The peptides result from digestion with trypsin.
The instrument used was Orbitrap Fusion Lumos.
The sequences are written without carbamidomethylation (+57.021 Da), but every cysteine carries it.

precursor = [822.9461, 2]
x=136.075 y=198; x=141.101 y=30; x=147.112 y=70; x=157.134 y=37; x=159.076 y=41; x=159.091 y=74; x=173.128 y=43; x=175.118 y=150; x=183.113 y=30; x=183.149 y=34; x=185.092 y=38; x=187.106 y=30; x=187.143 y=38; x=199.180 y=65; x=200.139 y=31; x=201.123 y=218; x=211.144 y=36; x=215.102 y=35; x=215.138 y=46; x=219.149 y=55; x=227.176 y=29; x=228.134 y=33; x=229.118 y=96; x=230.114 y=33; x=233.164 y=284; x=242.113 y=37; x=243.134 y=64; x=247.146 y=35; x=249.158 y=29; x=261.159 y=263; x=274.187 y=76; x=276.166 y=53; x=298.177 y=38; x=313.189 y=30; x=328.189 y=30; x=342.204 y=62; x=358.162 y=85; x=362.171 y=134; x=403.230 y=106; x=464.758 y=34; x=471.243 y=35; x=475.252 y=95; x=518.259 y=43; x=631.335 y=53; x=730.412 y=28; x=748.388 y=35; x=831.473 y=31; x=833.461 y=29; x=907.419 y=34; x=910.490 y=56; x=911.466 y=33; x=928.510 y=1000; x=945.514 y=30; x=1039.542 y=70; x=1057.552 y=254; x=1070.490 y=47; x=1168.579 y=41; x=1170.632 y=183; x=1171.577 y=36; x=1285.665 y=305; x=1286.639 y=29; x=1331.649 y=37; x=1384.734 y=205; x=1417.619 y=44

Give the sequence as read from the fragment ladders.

Precursor m/z 822.9461, charge 2+, neutral mass 1643.878 Da.

The y series is read from the C-terminus and starts from water plus a proton (19.018):
y1 175.118: +156.100 = R
y2 274.187: +99.069 = V
y3 403.230: +129.043 = E
y4 518.259: +115.029 = D
y5 631.335: +113.076 = L/I
y6 730.412: +99.077 = V
y8 928.510: +198.098 = a gap that could be P + T
y9 1057.552: +129.042 = E
y10 1170.632: +113.080 = L/I
y11 1285.665: +115.033 = D
y12 1384.734: +99.069 = V
Last y ion to whole peptide (MH+): 260.15 = a gap that could be F + L/I

From a start of one proton (1.007), the b ions read from the N-terminal end:
b2 261.159: +260.152 = a gap that could be F + L/I
b4 475.252: +214.093 = a gap that could be D + V

Together the steps give (260.152 Da)VDLE(198.098 Da)VLDEVR, with each open stretch written as its mass. Any L could be I.

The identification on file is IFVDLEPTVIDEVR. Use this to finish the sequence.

260.152 = IF (calculated 260.152)
198.098 = PT (calculated 198.100)
The peptide's calculated mass is 1643.877 Da.

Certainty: confident
Fragment annotation:
int. TV-28	173.13
y1	175.12
int. TV-18	183.11
int. VD-28	187.11
int. TV	201.12
int. VD	215.10
int. LE-28	215.14
int. FV-28	219.15
int. DL	229.12
a2	233.16
int. LE	243.13
int. FV	247.15
b2	261.16
y2	274.19
int. PTV	298.18
int. VDL	328.19
int. DLE	358.16
int. FVD	362.17
y3	403.23
y8^2	464.76
b4	475.25
y4	518.26
y5	631.34
y6	730.41
y8-18	910.49
y8	928.51
y9-18	1039.54
y9	1057.55
y10	1170.63
y11	1285.67
y12	1384.73